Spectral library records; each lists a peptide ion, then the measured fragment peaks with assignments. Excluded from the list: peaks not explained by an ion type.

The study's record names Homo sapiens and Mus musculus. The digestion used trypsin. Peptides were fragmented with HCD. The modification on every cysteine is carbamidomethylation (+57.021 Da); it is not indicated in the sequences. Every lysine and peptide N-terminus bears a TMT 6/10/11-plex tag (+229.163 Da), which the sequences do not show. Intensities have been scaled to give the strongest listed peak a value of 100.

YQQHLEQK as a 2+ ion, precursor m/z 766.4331
1. 110.071|4 <imm. H>
2. 136.076|2 <imm. Y>
3. 230.170|100 <intact tag>
4. 365.239|18 <a1>
5. 376.275|28 <y1>
6. 393.233|29 <b1>
7. 486.326|3 <y2-H2O>
8. 487.305|4 <y2-NH3>
9. 493.296|7 <a2>
10. 504.334|28 <y2>
11. 521.292|30 <b2>
12. 621.355|16 <a3>
13. 633.376|29 <y3>
14. 649.351|31 <b3>
15. 746.462|26 <y4>
16. 757.924|7 <precursor-NH3++>
17. 758.415|19 <a4>
18. 786.409|32 <b4>
19. 871.497|4 <a5>
20. 883.518|24 <y5>
21. 899.487|12 <b5>
22. 994.556|7 <y6-NH3>
23. 1028.532|12 <b6>
24. 1139.630|7 <y7>
25. 1156.596|7 <b7>
Estimated confidence: 99%

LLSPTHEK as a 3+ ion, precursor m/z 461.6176
1. 110.071|93 <imm. H>
2. 221.103|2 <internal TH-H2O>
3. 230.170|67 <intact tag>
4. 239.114|6 <internal TH>
5. 249.098|3 <internal HE-H2O>
6. 267.109|7 <internal HE>
7. 315.260|18 <a1>
8. 321.692|44 <y3++>
9. 343.254|45 <b1>
10. 359.249|2 <y1-NH3>
11. 372.217|3 <y4++>
12. 376.276|90 <y1>
13. 420.743|6 <y5++>
14. 428.343|6 <a2>
15. 439.767|3 <b6++>
16. 455.614|4 <precursor-H2O+++>
17. 455.948|8 <precursor-NH3+++>
18. 456.338|62 <b2>
19. 464.259|4 <y6++>
20. 487.307|12 <y2-H2O>
21. 505.319|100 <y2>
22. 515.376|8 <a3>
23. 525.360|26 <b3-H2O>
24. 543.370|93 <b3>
25. 622.409|2 <b4-H2O>
26. 640.424|3 <b4>
27. 642.378|32 <y3>
28. 713.476|14 <a5>
29. 723.460|17 <b5-H2O>
30. 725.417|2 <y4-H2O>
31. 741.470|31 <b5>
32. 743.426|11 <y4>
33. 840.474|5 <y5>
Estimated confidence: 99%

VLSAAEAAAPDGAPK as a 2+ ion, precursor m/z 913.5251
1. 230.170|72 <intact tag>
2. 270.107|4 <internal PDG>
3. 272.123|3 <internal AAE>
4. 301.243|26 <a1>
5. 329.238|38 <b1>
6. 341.144|6 <internal APDG>
7. 376.274|14 <y1>
8. 414.328|3 <a2>
9. 442.321|25 <b2>
10. 473.327|100 <y2>
11. 501.354|3 <a3>
12. 511.340|5 <b3-H2O>
13. 529.352|22 <b3>
14. 544.365|8 <y3>
15. 572.395|6 <a4>
16. 582.377|6 <b4-H2O>
17. 600.389|23 <b4>
18. 601.384|45 <y4>
19. 671.425|23 <b5>
20. 716.416|4 <y5>
21. 795.458|3 <y6-H2O>
22. 800.467|39 <b6>
23. 813.461|41 <y6>
24. 871.503|36 <b7>
25. 884.498|12 <y7>
26. 942.537|38 <b8>
27. 955.529|7 <y8>
28. 1013.572|29 <b9>
29. 1026.573|6 <y9>
30. 1155.627|3 <y10>
31. 1225.653|6 <b11>
32. 1282.668|3 <b12>
33. 1353.702|3 <b13>
34. 1384.729|3 <y13>
35. 1497.814|2 <y14>
Estimated confidence: 99%